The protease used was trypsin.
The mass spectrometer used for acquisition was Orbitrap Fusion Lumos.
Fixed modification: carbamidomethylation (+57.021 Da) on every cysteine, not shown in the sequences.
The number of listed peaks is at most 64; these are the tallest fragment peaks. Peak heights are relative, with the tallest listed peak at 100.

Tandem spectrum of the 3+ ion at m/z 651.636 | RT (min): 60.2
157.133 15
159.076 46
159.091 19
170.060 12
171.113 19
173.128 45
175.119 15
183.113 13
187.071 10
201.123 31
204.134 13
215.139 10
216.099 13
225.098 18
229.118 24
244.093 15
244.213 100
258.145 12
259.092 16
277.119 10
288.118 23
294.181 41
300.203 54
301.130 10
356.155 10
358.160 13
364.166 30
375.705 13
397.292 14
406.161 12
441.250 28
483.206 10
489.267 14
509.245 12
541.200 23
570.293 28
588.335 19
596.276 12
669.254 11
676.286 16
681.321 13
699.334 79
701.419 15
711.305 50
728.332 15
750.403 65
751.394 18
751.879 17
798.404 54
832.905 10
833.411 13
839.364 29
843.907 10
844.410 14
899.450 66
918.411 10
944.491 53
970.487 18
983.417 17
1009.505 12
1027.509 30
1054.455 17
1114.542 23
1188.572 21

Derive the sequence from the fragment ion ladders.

With m/z 651.636 and charge 3+, the precursor has a neutral mass of 1951.886 Da.

Reading from the C-terminal end, the y series starts at water plus a proton (19.018):
y2 294.181: +275.163 = a gap that may be F + K (this step gives no order)
y3 441.250: +147.069 = F
y4 570.293: +129.043 = E
y5 699.334: +129.041 = E
y6 798.404: +99.070 = V
y7 899.450: +101.046 = T
y8 970.487: +71.037 = A
y9 1027.509: +57.022 = G
y10 1114.542: +87.033 = S
Subtract the last y ion from the whole peptide (MH+): 838.35 = unidentified residues

b series read N-terminus first; origin at a proton (1.007):
b2 171.113: +170.106 = a gap that may be A + V, or G + L/I (this step gives no order)
b3 258.145: +87.032 = S
b5 509.245: +251.100 = a gap that may be H + N (this step gives no order)
b6 596.276: +87.031 = S
b7 711.305: +115.029 = D
b8 839.364: +128.059 = Q
b10 983.417: +144.053 = a gap that may be G + S (this step gives no order)
b11 1054.455: +71.038 = A

Sequence with mass gaps: [170.106 Da]S[251.100 Da]SDQSGATVEEF[275.163 Da].

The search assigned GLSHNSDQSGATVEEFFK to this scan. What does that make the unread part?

The gap of 170.106 is GL, calculated 170.106.
The gap of 251.100 is HN, calculated 251.102.
The gap of 275.163 is FK, calculated 275.163.
The whole peptide comes to 1951.891 Da, against 1951.886 measured.

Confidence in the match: 0.99
Fragment ions:
y5 699.334
y7 899.450
y6 798.404
b7 711.305
y2 294.181
y9 1027.509
b8 839.364
y3 441.250
y4 570.293
y10 1114.542
b2 171.113
y8 970.487
b10 983.417
b11 1054.455
int(SGA) 216.099
y5-18 681.321
b3 258.145
b6 596.276
b5 509.245
int(EEF) 406.161
y9-18 1009.505
b7^2 356.155
b10-18^2 483.206
Probably co-isolated: IDENEIVDNLK [z=2] - b2 229.118, b3 358.160, y4 489.267, y5 588.335, y6 701.419, y10 1188.572